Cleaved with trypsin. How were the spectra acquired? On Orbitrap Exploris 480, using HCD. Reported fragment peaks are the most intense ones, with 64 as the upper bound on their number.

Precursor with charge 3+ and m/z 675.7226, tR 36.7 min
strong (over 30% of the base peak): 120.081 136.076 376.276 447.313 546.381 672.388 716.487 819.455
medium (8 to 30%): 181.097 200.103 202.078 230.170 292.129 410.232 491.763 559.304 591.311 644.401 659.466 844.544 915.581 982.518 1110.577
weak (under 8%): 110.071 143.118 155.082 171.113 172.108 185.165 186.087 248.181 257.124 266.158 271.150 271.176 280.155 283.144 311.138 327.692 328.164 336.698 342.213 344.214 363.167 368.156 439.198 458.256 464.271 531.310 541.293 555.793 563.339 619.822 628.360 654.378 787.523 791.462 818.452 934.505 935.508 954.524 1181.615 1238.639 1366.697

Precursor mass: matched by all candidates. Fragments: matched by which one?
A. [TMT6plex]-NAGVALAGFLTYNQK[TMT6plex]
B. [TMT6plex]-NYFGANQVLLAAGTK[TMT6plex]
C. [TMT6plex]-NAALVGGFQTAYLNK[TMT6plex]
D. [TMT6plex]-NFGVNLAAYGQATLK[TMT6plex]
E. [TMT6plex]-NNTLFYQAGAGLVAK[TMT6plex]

Answer E: [TMT6plex]-NNTLFYQAGAGLVAK[TMT6plex]. Looking at matched b and y ions, we get 2 for A, 2 for B, 2 for C, 2 for D and 18 for E.

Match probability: 0.99
Ion assignments:
mz,ion
120.08,imm(F)
136.08,imm(Y)
143.12,GL-CO internal
171.11,GL internal
172.11,QA-CO internal
186.09,GAG internal
200.10,QA internal
230.17,cleaved tag
257.12,QAG internal
283.14,FY-CO internal
292.13,YQ internal
311.14,FY internal
328.16,QAGA internal
344.21,b1+
363.17,YQA internal
376.28,y1+
439.20,FYQ internal
447.31,y2+
458.26,b2+
531.31,a3+
541.29,b3-H2O+
546.38,y3+
559.30,b3+
654.38,b4-H2O+
659.47,y4+
672.39,b4+
716.49,y5+
787.52,y6+
791.46,a5+
819.46,b5+
844.54,y7+
915.58,y8+
954.52,a6+
982.52,b6+
1110.58,b7+
1181.62,b8+
1238.64,b9+
1366.70,b11+